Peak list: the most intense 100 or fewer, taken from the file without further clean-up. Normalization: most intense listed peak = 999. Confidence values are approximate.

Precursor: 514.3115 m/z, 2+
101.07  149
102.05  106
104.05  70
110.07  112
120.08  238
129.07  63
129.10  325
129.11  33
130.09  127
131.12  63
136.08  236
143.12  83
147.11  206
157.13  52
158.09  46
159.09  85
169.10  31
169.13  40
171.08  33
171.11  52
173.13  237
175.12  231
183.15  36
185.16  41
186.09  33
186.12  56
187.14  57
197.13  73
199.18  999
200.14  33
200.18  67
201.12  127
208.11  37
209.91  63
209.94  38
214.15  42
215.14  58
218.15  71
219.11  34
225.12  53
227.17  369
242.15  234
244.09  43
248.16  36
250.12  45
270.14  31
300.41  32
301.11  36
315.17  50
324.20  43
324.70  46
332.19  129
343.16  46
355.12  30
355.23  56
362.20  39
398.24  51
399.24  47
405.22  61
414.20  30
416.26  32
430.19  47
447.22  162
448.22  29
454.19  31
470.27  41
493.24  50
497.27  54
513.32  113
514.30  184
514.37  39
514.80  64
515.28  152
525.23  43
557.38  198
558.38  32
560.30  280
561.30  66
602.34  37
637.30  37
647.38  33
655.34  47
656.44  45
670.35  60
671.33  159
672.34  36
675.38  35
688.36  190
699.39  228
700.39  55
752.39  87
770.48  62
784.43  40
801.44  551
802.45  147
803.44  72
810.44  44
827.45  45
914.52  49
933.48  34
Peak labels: 147.11 = y1; 218.15 = y2; 332.19 = y3; 447.22 = y4; 560.30 = y5; 688.36 = y6; 801.44 = y7; 914.52 = y8; 227.17 = b2; 129.10 = y1-H2O; 130.09 = y1-NH3; 200.14 = y2-H2O; 201.12 = y2-NH3; 315.17 = y3-NH3; 430.19 = y4-NH3; 670.35 = y6-H2O; 671.33 = y6-NH3; 199.18 = a2; 158.09 = internal NA-CO; 186.09 = internal NA; 214.15 = internal LQ-CO; 242.15 = internal LQ; 301.11 = internal DNA; 343.16 = internal IDN; 355.23 = internal ILQ; 414.20 = internal IDNA; 101.07 = Imm-Q; 200.18 = a2 M+1; 448.22 = y4 M+1; 561.30 = y5 M+1; 672.34 = y6-NH3 M+1; 802.45 = y7 M+1
Candidate: LILQIDNAK (99%)
Formula: C46H82N12O14
Cleavages seen: 8 of 8
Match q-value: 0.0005
From protein: Keratin, type I cuticular Ha6 (Krt36, B1AQ75)
Protein positions: 164-172
Taxon: Mus musculus
Neutral mass: 1026.608 Da
Order not shown by the fragments: none
Further peaks fit a co-eluting peptide: LLREYQELMNTK, charge 3, m/z 513.27; its peaks: 248.16 = y2; 362.20 = y3; 493.24 = y4; 675.38 = b5; 803.44 = b6

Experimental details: Derived from Mus musculus. Adenoviral human CHCHD2 overexpression in primary mouse hepatocytes; lysate precleared with protein A/G agarose, immunoprecipitated with anti-CHCHD2 or rabbit IgG, eluted in SDS loading buffer at 95°C; LC-MS/MS on Q Exactive HF. Recorded for this sample: material: primary hepatocytes; genotype: overexpression of human CHCHD2 (adenovirus); extract: co-immunoprecipitation eluate. The proteins underwent trypsin digestion. Data were collected on Q Exactive HF.